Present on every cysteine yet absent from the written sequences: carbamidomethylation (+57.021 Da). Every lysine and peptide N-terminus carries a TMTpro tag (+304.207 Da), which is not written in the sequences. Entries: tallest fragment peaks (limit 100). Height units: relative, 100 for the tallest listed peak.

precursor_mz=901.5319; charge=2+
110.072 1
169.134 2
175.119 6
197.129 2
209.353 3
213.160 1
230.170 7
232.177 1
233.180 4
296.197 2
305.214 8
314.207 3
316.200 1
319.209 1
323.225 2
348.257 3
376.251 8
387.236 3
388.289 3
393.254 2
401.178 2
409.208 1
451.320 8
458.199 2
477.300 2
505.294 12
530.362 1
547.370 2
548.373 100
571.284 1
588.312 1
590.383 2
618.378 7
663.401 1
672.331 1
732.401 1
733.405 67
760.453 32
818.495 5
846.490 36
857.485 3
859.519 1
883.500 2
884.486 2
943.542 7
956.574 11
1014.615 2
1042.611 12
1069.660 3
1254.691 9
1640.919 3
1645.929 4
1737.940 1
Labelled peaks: y1 at 451.320, y2 at 548.373, y3 at 663.401, y4 at 760.453, y5 at 859.519, y6 at 956.574, y7 at 1069.660, b1 at 376.251, b2 at 505.294, b3 at 618.378, b4 at 733.405, b5 at 846.490, b6 at 943.542, b7 at 1042.611, b9 at 1254.691, y2-H2O at 530.362, a1 at 348.257, a2 at 477.300, a3 at 590.383, a5 at 818.495, a7 at 1014.615, internal PV-CO at 169.134, internal PV at 197.129, internal PVPD at 409.208, whole tag at 305.214
Rank 1: AELDIPVPDPK
Certainty: 99%
Mods: only the fixed ones; Formula: C70[13C]14H138N14[15N]4O24; Calculated mass: 1801.0482 Da; Bonds covered: 10 of 10; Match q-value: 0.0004; Protein: Proteasome activator complex subunit 1 (PSME1, A0A9F3QSS2); Residues: 47-57; Stretches of unproven order: none

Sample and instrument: The material is from Python bivittatus. Sample conditions: material: heart ventricle tissue; mixed: pooled feeding timepoints (TMT multiplex). Protease used: trypsin. Spectra from Q Exactive HF-X. The software merged each recognised isotope cluster into one peak at charge 1.